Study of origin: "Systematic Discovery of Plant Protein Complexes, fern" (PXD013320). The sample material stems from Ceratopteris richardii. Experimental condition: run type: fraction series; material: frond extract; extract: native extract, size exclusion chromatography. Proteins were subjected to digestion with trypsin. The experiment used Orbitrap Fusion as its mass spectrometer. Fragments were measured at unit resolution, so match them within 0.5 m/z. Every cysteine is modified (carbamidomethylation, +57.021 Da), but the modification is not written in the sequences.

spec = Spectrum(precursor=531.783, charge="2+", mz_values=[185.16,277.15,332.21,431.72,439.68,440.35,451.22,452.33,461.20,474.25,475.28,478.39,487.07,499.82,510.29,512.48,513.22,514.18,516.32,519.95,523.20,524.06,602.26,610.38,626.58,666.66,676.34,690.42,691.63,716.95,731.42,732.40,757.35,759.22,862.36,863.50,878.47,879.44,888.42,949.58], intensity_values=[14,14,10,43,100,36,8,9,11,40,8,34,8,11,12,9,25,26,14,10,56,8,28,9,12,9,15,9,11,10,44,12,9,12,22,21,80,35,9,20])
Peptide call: LAFEQGIER - 99%
Mods: none; Formula: C47H75N13O15; Calculated monoisotopic mass: 1061.5506 Da; Matched intensity: 53%; Cleavages seen: 6 of 8; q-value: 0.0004; From protein: aldehyde dehydrogenase (NAD(+)) (KP509_20G031600, A0A8T2SG27); Position in protein: 351-359; Species: Ceratopteris richardii; Measured neutral mass: 1061.551 Da; Stretches of unproven order: G6-E8
Peak identities: y4 = 474.25, y5 = 602.26, y6 = 731.42, y7 = 878.47, y7 2+ = 439.68, y8 = 949.58, b2 = 185.16, b3 = 332.21, b4 = 461.20, b8 = 888.42, parent-H2O 2+ = 523.20, y6 isotope = 732.40, y7 isotope = 879.44